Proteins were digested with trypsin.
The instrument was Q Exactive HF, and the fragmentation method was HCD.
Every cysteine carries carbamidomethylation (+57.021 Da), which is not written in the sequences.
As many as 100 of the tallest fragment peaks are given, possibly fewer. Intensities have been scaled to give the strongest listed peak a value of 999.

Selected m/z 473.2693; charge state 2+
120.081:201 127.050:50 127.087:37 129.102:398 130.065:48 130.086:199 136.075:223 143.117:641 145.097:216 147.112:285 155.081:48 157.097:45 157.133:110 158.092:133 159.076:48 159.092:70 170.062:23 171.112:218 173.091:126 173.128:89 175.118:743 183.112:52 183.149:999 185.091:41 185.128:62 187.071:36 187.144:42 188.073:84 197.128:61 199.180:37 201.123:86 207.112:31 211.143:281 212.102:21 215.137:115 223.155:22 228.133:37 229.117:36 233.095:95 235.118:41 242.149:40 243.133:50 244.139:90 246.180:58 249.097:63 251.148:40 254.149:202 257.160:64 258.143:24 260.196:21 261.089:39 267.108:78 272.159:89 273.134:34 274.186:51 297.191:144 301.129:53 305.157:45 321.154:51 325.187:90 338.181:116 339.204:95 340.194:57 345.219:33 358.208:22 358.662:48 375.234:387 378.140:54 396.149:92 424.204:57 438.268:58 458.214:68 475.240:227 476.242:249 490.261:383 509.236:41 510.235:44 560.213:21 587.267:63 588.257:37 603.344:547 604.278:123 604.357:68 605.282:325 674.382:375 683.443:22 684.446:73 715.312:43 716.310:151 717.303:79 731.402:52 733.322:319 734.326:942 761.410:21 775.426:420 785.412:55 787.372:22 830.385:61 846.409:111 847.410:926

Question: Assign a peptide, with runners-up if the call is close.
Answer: GLTALDTVR, probability 99%

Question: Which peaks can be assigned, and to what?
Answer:
  175.118 y1
  143.117 a2
  603.344 y5
  775.426 y7
  375.234 y3
  490.261 y4
  674.382 y6
  171.112 b2
  254.149 b3-H2O
  158.092 y1-NH3
  325.187 b4-H2O
  272.159 b3
  257.160 y2-NH3
  438.268 b5-H2O
  274.186 y2
  358.208 y3-NH3

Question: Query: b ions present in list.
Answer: b2 and b3.

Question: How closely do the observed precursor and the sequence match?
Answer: By calculation the m/z is 473.2718, which means an error of -5.3 ppm.

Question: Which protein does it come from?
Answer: Ankyrin repeat and SAM domain-containing protein 1A (Anks1a, P59672), residues 297 to 305 (other genes whose proteins hold it: 1).